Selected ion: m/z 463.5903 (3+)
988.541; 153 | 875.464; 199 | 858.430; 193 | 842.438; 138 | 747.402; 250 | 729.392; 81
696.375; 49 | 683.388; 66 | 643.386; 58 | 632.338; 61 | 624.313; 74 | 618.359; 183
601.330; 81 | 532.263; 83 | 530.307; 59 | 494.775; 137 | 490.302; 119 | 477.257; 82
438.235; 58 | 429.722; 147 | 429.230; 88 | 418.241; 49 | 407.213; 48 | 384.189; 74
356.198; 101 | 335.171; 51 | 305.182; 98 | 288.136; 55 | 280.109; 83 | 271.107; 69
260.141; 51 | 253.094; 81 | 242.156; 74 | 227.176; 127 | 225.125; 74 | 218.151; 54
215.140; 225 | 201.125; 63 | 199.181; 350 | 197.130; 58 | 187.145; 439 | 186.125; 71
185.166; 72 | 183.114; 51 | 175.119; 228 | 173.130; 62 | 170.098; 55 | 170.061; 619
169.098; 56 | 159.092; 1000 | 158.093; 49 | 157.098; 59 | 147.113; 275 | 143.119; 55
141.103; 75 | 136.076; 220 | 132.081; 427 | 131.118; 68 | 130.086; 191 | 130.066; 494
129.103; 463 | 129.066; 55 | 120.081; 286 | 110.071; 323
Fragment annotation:
m/z 147.11: y_1
m/z 218.15: y_2
m/z 305.18: y_3
m/z 490.30: y_4
m/z 618.36: y_5
m/z 747.40: y_6
m/z 875.46: y_7
m/z 438.24: y_7(2+)
m/z 988.54: y_8
m/z 494.78: y_8(2+)
m/z 288.14: b_2
m/z 129.10: y_1-18
m/z 130.09: y_1-17
m/z 201.13: y_2-17
m/z 601.33: y_5-17
m/z 729.39: y_6-18
m/z 858.43: y_7-17
m/z 429.23: y_7-18(2+)
m/z 429.72: y_7-17(2+)
m/z 260.14: a_2
m/z 159.09: imm(W)
ID: WTLLQEQK[+57.0215]SAK - probable
Modified residues: carbamidomethylation on K8
Share of listed intensity explained: 40%
Bonds covered: 9 of 10
Protein: Keratin, type II cytoskeletal 7 (KRT7, P08729)
Location: 123-133
Taxon: Homo sapiens
Residues the ladder does not order: W1-T2

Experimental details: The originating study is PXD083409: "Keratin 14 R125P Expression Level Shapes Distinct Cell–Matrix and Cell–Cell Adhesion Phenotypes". organism=Homo sapiens. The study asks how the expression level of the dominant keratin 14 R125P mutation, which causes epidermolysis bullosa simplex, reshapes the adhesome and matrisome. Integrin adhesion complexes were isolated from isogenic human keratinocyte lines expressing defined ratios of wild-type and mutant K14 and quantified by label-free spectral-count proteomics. Recorded for this sample: material: integrin adhesion complexes from keratinocytes; time: 72 h culture; extract: DTBP-crosslinked integrin adhesion complex isolation, in-gel trypsin digestion. Proteolysis: trypsin. Data acquired on Q Exactive HF.